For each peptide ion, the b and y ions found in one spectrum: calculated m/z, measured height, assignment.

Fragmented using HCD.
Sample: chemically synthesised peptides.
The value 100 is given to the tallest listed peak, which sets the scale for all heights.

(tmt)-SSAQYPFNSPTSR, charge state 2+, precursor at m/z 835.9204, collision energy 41
175.12 45 y1
262.15 43 y2
317.20 33 b1
404.23 38 b2
460.25 24 y4
475.27 49 b3
547.28 12 y5
603.33 100 b4
661.33 7 y6
766.39 38 b5
863.45 2 b6
905.45 19 y8
1010.51 3 b7
1068.51 4 y9
1124.56 2 b8
1196.57 2 y10
1267.61 1 y11
1354.64 1 y12
1496.72 5 b12

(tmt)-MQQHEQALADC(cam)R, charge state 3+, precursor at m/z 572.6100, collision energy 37
175.12 8 y1
335.15 100 y2
361.21 9 b1
377.70 35 b4++
442.22 48 b5++
450.18 5 y3
489.27 26 b2
506.25 38 b6++
521.21 14 y4
541.77 25 b7++
550.25 2 y9++
598.31 4 b8++
617.33 71 b3
633.83 1 b9++
634.30 19 y5
691.34 4 b10++
705.33 27 y6
754.39 12 b4
771.36 2 b11++
833.39 26 y7
883.43 7 b5
962.44 20 y8
1099.49 3 y9

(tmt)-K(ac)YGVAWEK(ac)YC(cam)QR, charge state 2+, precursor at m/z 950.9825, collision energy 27
175.12 33 y1
303.18 6 y2
400.28 100 b1
463.21 10 y3
563.34 37 b2
620.36 21 b3
626.27 14 y4
638.35 3 b8++
719.43 43 b4
790.47 40 b5
796.38 33 y5
925.42 15 y6
976.55 15 b6
1105.59 28 b7
1111.50 27 y7
1182.54 35 y8
1275.69 15 b8
1281.60 7 y9
1338.63 34 y10
1438.76 11 b9
1501.69 51 y11
1598.79 4 b10

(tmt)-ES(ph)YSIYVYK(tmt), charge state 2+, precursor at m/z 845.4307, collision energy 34
359.21 68 b1
376.28 73 y1
526.21 12 b2
539.34 100 y2
638.41 41 y3
776.31 6 b4
801.47 67 y4
889.39 4 b5
914.55 21 y5
1001.59 30 y6
1052.45 9 b6
1151.52 5 b7
1164.65 25 y7
1314.59 3 b8

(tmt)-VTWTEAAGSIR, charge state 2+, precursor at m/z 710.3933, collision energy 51
175.12 100 y1
288.20 11 y2
329.24 80 b1
375.24 6 y3
430.29 56 b2
432.26 7 y4
503.29 5 y5
574.33 18 y6
616.37 23 b3
703.37 4 y7
717.41 25 b4
804.42 4 y8
846.46 25 b5
917.49 7 b6
988.53 1 b7
1091.55 2 y10

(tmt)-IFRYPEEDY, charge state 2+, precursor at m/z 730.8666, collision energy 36
182.08 16 y1
297.11 10 y2
343.25 23 b1
405.25 3 b4++
426.15 3 y3
453.77 4 b5++
490.32 12 b2
518.29 21 b6++
582.82 27 b7++
640.33 100 b8++
646.42 9 b3
652.25 21 y5
809.49 3 b4
815.31 8 y6
971.41 4 y7
1035.58 6 b6
1118.48 27 y8
1164.63 4 b7
1279.65 5 b8

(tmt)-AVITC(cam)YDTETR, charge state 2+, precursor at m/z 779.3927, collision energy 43
175.12 48 y1
276.17 88 y2
301.21 100 b1
400.28 84 b2
405.21 5 y3
506.26 66 y4
513.36 39 b3
614.41 20 b4
621.28 3 y5
774.44 11 b5
784.35 3 y6
937.50 2 b6
944.38 3 y7
1045.43 6 y8
1052.53 8 b7
1153.58 2 b8
1158.51 6 y9
1257.58 4 y10

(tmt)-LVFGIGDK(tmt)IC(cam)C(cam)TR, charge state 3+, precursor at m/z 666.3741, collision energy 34
175.12 65 y1
276.17 9 y2
343.25 100 b1
436.20 8 y3
442.32 65 b2
533.79 96 y6++
589.39 24 b3
591.30 8 y7++
596.23 14 y4
619.81 14 y8++
644.91 39 b8++
646.41 59 b4
676.35 3 y9++
701.45 23 b9++
704.87 23 y10++
709.31 11 y5
759.50 18 b5
778.40 53 y11++
781.46 13 b10++
827.93 65 y12++
861.48 7 b11++
912.00 33 b12++
931.55 45 b7
1066.57 8 y6
1238.62 18 y8
1351.70 4 y9
1408.72 12 y10
1555.79 11 y11

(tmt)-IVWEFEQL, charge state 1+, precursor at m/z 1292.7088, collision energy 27
260.16 4 y2
343.25 44 b1
389.20 2 y3
442.32 87 b2
536.27 3 y4
628.40 50 b3
665.31 1 y5
757.44 100 b4
851.39 5 y6
904.51 56 b5
950.46 4 y7
1033.56 82 b6
1161.61 65 b7